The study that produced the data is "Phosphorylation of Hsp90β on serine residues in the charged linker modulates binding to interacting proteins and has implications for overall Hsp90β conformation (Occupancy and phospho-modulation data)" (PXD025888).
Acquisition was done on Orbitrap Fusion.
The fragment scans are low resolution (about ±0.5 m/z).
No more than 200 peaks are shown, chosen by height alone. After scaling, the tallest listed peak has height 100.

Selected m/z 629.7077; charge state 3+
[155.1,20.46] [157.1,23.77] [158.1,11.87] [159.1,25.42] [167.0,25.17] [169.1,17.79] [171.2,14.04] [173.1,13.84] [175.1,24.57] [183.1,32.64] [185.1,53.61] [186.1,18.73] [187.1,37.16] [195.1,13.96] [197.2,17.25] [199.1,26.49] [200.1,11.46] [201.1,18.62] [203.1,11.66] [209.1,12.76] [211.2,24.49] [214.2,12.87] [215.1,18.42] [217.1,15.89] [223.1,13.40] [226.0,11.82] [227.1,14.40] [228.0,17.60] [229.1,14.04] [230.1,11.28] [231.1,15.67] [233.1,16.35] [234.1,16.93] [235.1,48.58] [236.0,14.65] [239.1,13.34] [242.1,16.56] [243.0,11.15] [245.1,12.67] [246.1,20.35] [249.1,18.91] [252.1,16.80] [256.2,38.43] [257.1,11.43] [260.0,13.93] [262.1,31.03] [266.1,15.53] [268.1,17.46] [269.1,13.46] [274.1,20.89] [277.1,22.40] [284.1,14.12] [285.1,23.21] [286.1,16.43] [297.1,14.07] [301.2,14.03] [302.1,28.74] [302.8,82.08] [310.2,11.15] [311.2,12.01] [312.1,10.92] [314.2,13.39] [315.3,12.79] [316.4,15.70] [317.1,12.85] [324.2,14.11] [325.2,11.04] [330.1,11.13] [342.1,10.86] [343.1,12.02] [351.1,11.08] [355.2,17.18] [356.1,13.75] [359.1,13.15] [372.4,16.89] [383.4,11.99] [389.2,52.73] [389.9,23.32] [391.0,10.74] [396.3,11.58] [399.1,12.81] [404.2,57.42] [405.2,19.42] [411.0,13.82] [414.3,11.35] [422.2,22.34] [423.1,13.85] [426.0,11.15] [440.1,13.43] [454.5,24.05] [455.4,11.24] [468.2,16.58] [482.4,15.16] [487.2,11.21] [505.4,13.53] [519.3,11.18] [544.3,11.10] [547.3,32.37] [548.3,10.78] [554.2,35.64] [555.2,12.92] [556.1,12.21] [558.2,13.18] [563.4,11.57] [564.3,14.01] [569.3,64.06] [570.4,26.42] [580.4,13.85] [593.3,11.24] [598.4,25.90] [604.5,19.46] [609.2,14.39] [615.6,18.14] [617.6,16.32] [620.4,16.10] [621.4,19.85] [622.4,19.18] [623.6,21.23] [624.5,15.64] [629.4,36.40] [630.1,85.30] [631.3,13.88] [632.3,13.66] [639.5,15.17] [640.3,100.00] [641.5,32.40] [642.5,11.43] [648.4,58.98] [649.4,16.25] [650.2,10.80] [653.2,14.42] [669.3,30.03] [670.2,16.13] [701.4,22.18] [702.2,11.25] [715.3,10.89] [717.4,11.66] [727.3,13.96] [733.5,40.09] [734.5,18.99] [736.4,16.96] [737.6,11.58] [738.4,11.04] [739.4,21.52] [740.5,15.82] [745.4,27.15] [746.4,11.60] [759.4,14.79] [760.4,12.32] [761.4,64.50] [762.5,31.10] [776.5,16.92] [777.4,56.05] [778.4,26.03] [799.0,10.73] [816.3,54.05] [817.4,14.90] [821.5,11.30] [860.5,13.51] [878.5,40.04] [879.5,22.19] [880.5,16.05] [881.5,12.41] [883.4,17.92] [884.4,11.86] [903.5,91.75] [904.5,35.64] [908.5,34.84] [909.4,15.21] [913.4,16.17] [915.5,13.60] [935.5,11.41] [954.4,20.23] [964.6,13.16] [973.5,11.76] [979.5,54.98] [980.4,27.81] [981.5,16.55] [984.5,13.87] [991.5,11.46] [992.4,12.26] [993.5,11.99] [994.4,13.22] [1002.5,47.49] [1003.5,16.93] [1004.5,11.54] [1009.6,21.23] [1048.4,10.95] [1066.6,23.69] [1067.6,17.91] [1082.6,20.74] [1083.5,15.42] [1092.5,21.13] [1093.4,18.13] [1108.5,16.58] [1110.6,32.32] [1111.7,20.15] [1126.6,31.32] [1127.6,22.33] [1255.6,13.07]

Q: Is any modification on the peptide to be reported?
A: Yes, list a heavy SILAC label on R1 and a heavy SILAC label on R17.

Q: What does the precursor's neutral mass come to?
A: It comes to 1886.101 Da, via (m/z − 1.00728) × 3.

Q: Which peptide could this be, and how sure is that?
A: {"R(+10.01)LPVATIFTTHATLLGR(+10.01)": 0.99}

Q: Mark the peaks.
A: 640.3 = y6+, 761.4 = b7+, 569.3 = y5+, 648.4 = b6+, 777.4 = y7+, 979.5 = y9+, 185.1 = y1+, 389.2 = y7++, 878.5 = y8+, 908.5 = b8+, 641.5 = y6+ M+1, 547.3 = b5+, 1110.6 = b10+, 1126.6 = y10+, 762.5 = b7+ M+1, 980.4 = y9+ M+1, 570.4 = y5+ M+1, 778.4 = y7+ M+1, 1127.6 = y10+ M+1, 879.5 = y8+ M+1, 1009.6 = b9+, 1111.7 = b10+ M+1, 355.2 = y3+, 252.1 = a2+, 468.2 = y4+, 242.1 = y2+, 649.4 = b6+ M+1, 620.4 = y11++ or a6+, 909.4 = b8+ M+1, 505.4 = b9++, 548.3 = b5+ M+1

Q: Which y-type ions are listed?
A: y1, y2, y3, y4, y5, y6, y7, y8, y9 and y10.

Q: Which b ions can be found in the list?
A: b5, b6, b7, b8, b9 and b10.

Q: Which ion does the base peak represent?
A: The peak at m/z 640.3 is assigned to y6+, which represents the last 6 residues (ATLLGR), charge 1+.

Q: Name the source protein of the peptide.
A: Glycogen [starch] synthase, muscle (GYS1, P13807), residues 195 to 211.